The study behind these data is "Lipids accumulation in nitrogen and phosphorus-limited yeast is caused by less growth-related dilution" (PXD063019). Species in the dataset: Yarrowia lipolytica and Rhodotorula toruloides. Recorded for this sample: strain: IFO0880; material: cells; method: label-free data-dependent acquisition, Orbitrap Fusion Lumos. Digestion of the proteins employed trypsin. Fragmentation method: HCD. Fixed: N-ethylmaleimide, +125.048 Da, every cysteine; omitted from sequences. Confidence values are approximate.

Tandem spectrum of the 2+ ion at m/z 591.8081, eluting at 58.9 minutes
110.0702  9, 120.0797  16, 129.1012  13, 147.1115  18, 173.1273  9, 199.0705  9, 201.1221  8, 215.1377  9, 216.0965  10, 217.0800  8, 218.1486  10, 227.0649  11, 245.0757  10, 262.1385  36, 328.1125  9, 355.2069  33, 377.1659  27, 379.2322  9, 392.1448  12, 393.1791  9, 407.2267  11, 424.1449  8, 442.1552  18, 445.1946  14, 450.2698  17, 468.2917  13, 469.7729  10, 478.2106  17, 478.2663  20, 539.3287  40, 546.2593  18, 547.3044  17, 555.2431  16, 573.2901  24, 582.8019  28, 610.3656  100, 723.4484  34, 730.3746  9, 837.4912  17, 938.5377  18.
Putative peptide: EDTNLAAIHAK
Chance of being right: 99%
Modified residues: none; Molecular formula: C50H83N15O18; Error: -2.0 ppm; Intensity explained: 60%; Cleavages seen: 9 of 10; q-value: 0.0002; Neutral mass: 1181.602 Da; Peptide ends: one end was not made by the enzyme
Explained peaks:
610.3656: y6
539.3287: y5
723.4484: y7
355.2069: y3
582.8019: parent-H2O^2
442.1552: b4-H2O
147.1115: y1
938.5377: y9
837.4912: y8
555.2431: b5-H2O
129.1012: y1-H2O
468.2917: y4
227.0649: b2-H2O
218.1486: y2
216.0965: internal TN
469.7729: y9^2
245.0757: b2
110.0702: imm. H
328.1125: b3-H2O
217.0800: a2
201.1221: y2-NH3